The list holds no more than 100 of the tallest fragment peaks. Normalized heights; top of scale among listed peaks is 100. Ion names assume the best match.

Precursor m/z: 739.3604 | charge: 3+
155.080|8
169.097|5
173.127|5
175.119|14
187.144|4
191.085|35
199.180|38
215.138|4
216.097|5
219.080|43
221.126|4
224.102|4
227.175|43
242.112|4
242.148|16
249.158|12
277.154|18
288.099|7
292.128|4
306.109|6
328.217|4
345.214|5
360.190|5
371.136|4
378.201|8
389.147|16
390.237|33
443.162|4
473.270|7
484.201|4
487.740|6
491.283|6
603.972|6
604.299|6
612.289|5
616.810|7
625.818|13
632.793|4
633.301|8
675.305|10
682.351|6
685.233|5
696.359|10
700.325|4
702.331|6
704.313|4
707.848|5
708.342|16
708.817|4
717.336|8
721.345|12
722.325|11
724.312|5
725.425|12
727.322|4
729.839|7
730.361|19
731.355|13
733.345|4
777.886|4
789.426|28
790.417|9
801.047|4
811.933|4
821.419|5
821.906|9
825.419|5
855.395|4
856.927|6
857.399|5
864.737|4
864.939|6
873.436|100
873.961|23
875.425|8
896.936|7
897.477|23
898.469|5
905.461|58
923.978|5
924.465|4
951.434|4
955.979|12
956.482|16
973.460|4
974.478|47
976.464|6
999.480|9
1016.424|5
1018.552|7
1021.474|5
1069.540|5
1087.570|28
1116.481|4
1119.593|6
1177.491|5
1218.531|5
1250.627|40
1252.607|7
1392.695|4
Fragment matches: 175.119 is y(1), 789.426 is y(7), 1018.552 is y(9), 1119.593 is y(10), 696.359 is y(13)^2, 777.886 is y(14)^2, 821.419 is y(15)^2, 856.927 is y(16)^2, 905.461 is y(17)^2, 955.979 is y(18)^2, 999.480 is y(19)^2, 219.080 is b(2), 306.109 is b(3), 1021.474 is b(20)^2, 725.425 is y(7)-CH4SO, 896.936 is y(17)-NH3^2, 923.978 is y(18)-CH4SO^2, 155.080 is b(2)-CH4SO, 242.112 is b(3)-CH4SO, 288.099 is b(3)-H2O, 389.147 is b(4)-H2O, 191.085 is a(2), 733.345 is p-H2O^3, 956.482 is y(18)^2+i
Peptide candidates:
#1 M[Oxidation]ASTPASYGNTTTKPM[Oxidation]GLLSR (prob. 99%)
Mods: oxidation on M1 and oxidation on M16
Monoisotopic mass: 2215.0613 Da
Precursor mass error: -0.9 ppm
Share of listed intensity explained: 29%
Bond coverage: 11 of 20
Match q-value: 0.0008
Protein: Sec1 family domain-containing protein 1 (Scfd1, Q8BRF7)
Location: 499-519
Measured neutral mass: 2215.059 Da

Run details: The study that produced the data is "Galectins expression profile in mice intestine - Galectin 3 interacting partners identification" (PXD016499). Material from Mus musculus was analysed. Experimental condition: strain: C57BL/6; material: jejunum enterocytes. Enzyme used for proteolysis: trypsin. Ion dissociation was performed by HCD.